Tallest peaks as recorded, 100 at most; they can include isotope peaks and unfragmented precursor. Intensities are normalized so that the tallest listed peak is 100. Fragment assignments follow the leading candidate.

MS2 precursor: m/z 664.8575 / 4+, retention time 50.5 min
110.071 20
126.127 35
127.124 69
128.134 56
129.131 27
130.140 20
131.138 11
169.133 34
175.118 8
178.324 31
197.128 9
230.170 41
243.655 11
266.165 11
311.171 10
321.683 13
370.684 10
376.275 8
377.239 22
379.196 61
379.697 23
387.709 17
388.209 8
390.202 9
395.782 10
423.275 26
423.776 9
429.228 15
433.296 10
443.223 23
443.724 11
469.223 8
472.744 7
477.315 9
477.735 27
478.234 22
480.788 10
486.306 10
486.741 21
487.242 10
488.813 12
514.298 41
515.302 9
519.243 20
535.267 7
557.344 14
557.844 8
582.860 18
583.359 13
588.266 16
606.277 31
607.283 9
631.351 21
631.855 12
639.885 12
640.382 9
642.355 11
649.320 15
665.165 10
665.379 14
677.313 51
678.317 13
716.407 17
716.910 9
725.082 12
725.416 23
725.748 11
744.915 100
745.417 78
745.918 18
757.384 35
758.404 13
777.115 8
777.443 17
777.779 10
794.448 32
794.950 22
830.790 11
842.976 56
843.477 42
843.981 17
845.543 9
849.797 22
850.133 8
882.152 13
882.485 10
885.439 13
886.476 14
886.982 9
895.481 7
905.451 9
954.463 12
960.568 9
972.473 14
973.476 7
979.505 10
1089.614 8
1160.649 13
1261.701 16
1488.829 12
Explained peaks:
  175.118 y1 +R
  845.543 y5
  423.275 y5++
  960.568 y6 +D
  480.788 y6++
  1089.614 y7 +E
  1160.649 y8 +A
  1261.701 y9 +T
  631.351 y9++
  716.407 y11++ +GL
  1488.829 y12 +G
  744.915 y12++
  794.448 y13++ +V
  842.976 y14++ +P
  377.239 b1 +[TMT6plex]-F
  514.298 b2 +H
  642.355 b3 +Q
  321.683 b3++
  757.384 b4 +D
  379.196 b4++
  885.439 b5 +Q
  443.223 b5++
  972.473 b6 +S
  486.741 b6++
  535.267 b7++ +P
  370.684 b4-NH3++
  954.463 b6-H2O
  477.735 b6-H2O++
  486.306 a2
  169.133 int. PV-CO
  197.128 int. PV
  311.171 int. PVGG
  110.071 imm. H
  230.170 tag ion
  126.127 reporter ion
  127.124 reporter ion
  128.134 reporter ion
  129.131 reporter ion
  130.140 reporter ion
  131.138 reporter ion
  379.697 b4++ isotope
  423.776 y5++ isotope
  443.724 b5++ isotope
  478.234 b6-H2O++ isotope
  487.242 b6++ isotope
  515.302 b2 isotope
  631.855 y9++ isotope
  716.910 y11++ isotope
  745.417 y12++ isotope
  745.918 y12++ 2nd isotope
  794.950 y13++ isotope
  843.477 y14++ isotope
  843.981 y14++ 2nd isotope
  973.476 b6 isotope
Putative IDs: {"[TMT6plex]-FHQDQSPVGGLTAEDIEK[TMT6plex]AR": "99%"}
Calculated mass: 2655.4022 Da
Precursor mass error: -0.5 ppm
Matched intensity: 67%
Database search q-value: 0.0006
Precursor neutral mass: 2655.401 Da
Cleavage: one end was not made by the enzyme

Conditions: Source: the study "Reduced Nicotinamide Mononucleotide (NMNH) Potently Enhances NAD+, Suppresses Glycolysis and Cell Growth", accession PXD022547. Species: Homo sapiens. Sample conditions: material: cultured cells. The proteins had been digested by trypsin. Setup: Orbitrap Fusion Lumos, HCD.